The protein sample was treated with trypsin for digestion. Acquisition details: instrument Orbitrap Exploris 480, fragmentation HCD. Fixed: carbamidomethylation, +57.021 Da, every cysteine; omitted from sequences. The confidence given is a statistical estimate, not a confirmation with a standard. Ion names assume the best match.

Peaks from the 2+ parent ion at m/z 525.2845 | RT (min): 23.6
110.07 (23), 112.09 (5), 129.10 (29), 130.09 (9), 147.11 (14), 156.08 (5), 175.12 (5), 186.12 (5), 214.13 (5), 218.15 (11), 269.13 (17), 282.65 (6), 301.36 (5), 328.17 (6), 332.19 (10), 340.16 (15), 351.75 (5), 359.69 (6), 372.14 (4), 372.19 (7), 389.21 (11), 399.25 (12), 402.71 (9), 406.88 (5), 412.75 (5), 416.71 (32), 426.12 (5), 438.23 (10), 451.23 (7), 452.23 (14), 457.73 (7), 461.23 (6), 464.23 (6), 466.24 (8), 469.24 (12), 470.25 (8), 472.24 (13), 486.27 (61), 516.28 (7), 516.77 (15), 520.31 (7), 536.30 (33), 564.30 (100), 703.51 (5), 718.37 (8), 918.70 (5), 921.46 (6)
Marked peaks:
mz,ion
564.30,b5
486.27,y5
536.30,a5
416.71,b8^2
129.10,y1-18
110.07,Imm-H
269.13,PGN internal
340.16,PGNA internal
516.77,precursor-17^2
147.11,y1
452.23,b9^2
469.24,y5-17
389.21,y4
218.15,y2
332.19,y3
130.09,y1-17
718.37,b7
372.19,y4-17
516.28,precursor-18^2
359.69,b7^2
282.65,b5^2
328.17,b3
214.13,b2
112.09,Imm-R-17
Rank 1: GRNVHPGNAK
Reliability: confident
Other contenders: nothing close
Mods: none
Molecular formula: C43H72N18O13
Calculated monoisotopic mass: 1048.5526 Da
Intensity explained: 75%
Bonds covered: 7 of 9
Precursor neutral mass: 1048.554 Da
Stretches of unproven order: G1-R2, V4-H5